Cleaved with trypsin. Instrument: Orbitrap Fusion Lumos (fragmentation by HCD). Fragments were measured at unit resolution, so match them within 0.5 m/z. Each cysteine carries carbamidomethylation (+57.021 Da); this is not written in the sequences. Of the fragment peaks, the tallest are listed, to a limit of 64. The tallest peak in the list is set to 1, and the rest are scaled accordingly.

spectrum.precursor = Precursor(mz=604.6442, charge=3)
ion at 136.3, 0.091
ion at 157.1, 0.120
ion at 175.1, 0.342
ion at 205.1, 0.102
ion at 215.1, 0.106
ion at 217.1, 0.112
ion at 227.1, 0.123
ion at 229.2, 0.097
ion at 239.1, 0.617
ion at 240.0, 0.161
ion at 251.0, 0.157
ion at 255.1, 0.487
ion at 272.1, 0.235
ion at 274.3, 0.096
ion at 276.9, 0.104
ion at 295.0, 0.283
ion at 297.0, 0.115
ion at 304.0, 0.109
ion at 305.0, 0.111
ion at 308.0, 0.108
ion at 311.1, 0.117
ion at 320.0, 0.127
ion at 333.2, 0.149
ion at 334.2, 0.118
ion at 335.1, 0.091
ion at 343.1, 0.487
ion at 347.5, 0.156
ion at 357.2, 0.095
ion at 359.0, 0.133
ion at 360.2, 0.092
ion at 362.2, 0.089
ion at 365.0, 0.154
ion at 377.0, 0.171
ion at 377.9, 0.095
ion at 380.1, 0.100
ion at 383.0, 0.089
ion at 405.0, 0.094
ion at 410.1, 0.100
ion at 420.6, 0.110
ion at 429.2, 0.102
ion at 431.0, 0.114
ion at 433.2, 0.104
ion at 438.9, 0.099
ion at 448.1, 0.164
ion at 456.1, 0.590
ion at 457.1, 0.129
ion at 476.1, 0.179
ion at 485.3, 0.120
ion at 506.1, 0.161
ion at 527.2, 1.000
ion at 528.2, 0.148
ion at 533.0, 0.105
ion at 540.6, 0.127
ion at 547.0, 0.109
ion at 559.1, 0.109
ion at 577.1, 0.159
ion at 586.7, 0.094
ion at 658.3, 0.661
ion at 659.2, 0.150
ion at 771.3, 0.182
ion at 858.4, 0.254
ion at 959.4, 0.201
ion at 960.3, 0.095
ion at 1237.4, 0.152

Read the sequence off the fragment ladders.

The neutral mass is 1810.911 Da for the 3+ precursor at m/z 604.6442.

y ladder (C-terminus first), start = water + proton (19.018):
y1 175.1: +156.1 = R
y2 272.1: +97.0 = P
y3 343.1: +71.0 = A
y4 456.1: +113.0 = L/I
y5 527.2: +71.1 = A
y6 658.3: +131.1 = M
y7 771.3: +113.0 = L/I
y8 858.4: +87.1 = S
y9 959.4: +101.0 = T
y11 1237.4: +278.0 = maybe D + Y, or F + M, or M + M(+15.99); order not shown
Last y -> MH+ (whole peptide): 574.5 = a gap, not read here

We read the b series from the N-terminus, starting from a proton (1.007):
b? 320.0: +319.0 = maybe R + Y; order not shown
b? 377.0: +57.0 = G
b? 476.1: +99.1 = V

b 476.1 plus y 1237.4 differs from the neutral mass plus two protons by 99.4 = V

Result: <319.0>GVV<278.0>TSLMALAPR, incomplete where a mass is shown. Each L may be isoleucine.

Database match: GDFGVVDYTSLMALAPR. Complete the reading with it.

319.0 = GDF (calculated 319.117)
278.0 = DY (calculated 278.090)
Calculated mass 1810.892 Da; observed 1810.911 Da.

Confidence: 99%
Explained peaks:
y1: 175.1
y2: 272.1
y3: 343.1
y4: 456.1
y5: 527.2
y6: 658.3
y7: 771.3
y8: 858.4
y9: 959.4
y11: 1237.4
b3: 320.0
b4: 377.0
b5: 476.1
y2-NH3: 255.1
b4-H2O: 359.0
a5: 448.1
y4 isotope: 457.1
y5 isotope: 528.2
y6 isotope: 659.2
y9 isotope: 960.3